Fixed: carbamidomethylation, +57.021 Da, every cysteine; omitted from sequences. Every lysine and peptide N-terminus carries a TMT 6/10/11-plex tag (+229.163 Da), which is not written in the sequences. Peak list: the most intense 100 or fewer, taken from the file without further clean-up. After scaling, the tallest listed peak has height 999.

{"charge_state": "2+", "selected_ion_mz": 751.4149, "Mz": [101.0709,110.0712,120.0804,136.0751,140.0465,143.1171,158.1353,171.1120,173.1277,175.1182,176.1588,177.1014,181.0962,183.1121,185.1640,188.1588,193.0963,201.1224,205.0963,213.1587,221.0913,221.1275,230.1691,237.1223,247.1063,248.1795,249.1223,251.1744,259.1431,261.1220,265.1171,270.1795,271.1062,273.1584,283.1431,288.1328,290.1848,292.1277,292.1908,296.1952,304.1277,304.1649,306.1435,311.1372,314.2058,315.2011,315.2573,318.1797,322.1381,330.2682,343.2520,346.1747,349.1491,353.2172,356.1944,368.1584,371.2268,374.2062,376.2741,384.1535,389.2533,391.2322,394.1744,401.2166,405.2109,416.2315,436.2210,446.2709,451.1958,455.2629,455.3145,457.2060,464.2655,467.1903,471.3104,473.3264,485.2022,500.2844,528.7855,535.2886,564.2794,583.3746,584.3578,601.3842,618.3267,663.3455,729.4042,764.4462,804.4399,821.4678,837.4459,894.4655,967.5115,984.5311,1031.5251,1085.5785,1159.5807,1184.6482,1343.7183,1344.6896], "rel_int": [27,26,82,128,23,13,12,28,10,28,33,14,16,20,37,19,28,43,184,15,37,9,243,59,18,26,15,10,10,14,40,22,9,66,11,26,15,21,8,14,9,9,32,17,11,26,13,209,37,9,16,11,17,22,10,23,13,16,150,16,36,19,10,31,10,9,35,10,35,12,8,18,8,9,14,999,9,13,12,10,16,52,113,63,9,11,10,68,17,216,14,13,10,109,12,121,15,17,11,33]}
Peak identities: 175.1182 [y1 +R]; 446.2709 [y4 +LTG]; 894.4655 [y8]; 1031.5251 [y9 +H]; 1159.5807 [y10 +Q]; 343.2520 [b1 +L]; 471.3104 [b2 +Q]; 464.2655 [b6²⁺]; 528.7855 [b7²⁺ +E]; 455.2629 [b6-H2O²⁺]; 315.2573 [a1]; 101.0709 [immonium Q]; 110.0712 [immonium H]; 120.0804 [immonium F]; 230.1691 [intact tag]
Peptide candidates: {"LQHTFAELTGR": 0.90}
PTMs: only the fixed ones
Elemental formula: C64[13C]4H109N18[15N]O19
Monoisotopic mass: 1500.8252 Da
Precursor mass error: -6.6 ppm
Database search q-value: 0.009
Source protein: Uncharacterized protein (NEMVEDRAFT_v1g104769, A7S505)
Neutral mass: 1500.815 Da

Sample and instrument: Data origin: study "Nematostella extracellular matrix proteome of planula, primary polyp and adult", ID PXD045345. Source organism: Nematostella vectensis. Recorded for this sample: material: decellularized mesoglea (extracellular matrix). Cleavage enzyme: trypsin. The instrument was Q Exactive.